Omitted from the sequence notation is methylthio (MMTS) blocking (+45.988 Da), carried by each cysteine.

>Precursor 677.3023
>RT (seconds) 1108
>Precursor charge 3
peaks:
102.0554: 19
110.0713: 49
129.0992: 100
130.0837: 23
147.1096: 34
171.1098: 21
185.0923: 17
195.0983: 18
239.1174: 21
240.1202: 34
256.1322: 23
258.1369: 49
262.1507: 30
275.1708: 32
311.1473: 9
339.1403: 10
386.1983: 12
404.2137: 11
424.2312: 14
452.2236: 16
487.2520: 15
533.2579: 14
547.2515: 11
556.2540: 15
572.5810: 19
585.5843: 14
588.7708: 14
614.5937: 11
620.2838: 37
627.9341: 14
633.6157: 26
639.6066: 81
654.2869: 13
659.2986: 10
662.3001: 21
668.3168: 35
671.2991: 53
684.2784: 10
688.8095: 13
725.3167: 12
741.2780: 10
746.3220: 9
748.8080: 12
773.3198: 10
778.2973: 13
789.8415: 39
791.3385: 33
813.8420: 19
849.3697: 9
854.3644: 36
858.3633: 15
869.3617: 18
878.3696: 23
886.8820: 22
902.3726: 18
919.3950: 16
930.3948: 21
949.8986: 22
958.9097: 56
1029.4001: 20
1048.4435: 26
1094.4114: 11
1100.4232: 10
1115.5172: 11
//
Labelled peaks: 639.6066: y_17(3+); 958.9097: y_17(2+); 671.2991: prec-H2O(3+); 110.0713: imm. H; 789.8415: y_13(2+); 620.2838: b_12(2+); 854.3644: b_9; 791.3385: y_6; 275.1708: y_2; 1048.4435: y_8; 130.0837: y_1-NH3; 878.3696: b_16(2+); 949.8986: y_17-H2O(2+); 886.8820: y_15(2+); 930.3948: y_16(2+); 662.3001: y_5; 171.1098: b_2; 102.0554: imm. E; 813.8420: b_15(2+); 869.3617: b_16-H2O(2+); 902.3726: y_7-NH3; 919.3950: y_7; 452.2236: b_5; 858.3633: y_14(2+); 556.2540: b_11(2+); 533.2579: y_4; 424.2312: a_5; 588.7708: y_9(2+); 688.8095: y_11(2+); 654.2869: b_7; 725.3167: b_8; 386.1983: y_3-H2O; 547.2515: b_11-H2O(2+); 404.2137: y_3; 339.1403: internal-GSGH; 773.3198: y_6-H2O; 849.3697: y_14-H2O(2+); 746.3220: y_12(2+)
Putative peptide: IGSGHSDAEKEQEEEEQK, 99%
Elemental formula: C81H128N24O37; Precursor mass error: -1.1 ppm; Matched intensity: 60%; Backbone bonds with an ion: 16 of 17; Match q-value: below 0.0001; Protein's organism: Gallus gallus; Residues whose order the peaks leave open: Q17-K18

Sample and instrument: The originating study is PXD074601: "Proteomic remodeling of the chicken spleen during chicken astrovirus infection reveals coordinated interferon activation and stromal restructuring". The biological material was derived from Gallus gallus. The study asks how chicken astrovirus infection, linked to white chick syndrome, changes the spleen proteome. Twenty-one-day-old specific-pathogen-free White Leghorn chickens were orally infected with the virus or given PBS, and spleens taken 4 days later were compared by label-free quantitative proteomics and integrated with earlier RNA-seq data. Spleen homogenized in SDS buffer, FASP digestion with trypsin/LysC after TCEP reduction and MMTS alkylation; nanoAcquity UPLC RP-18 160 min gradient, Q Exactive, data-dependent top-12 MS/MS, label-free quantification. The sample: strain: specific-pathogen-free White Leghorn; material: spleen; time: 4 days post-infection. Proteins were subjected to digestion with trypsin. The instrument was Q Exactive.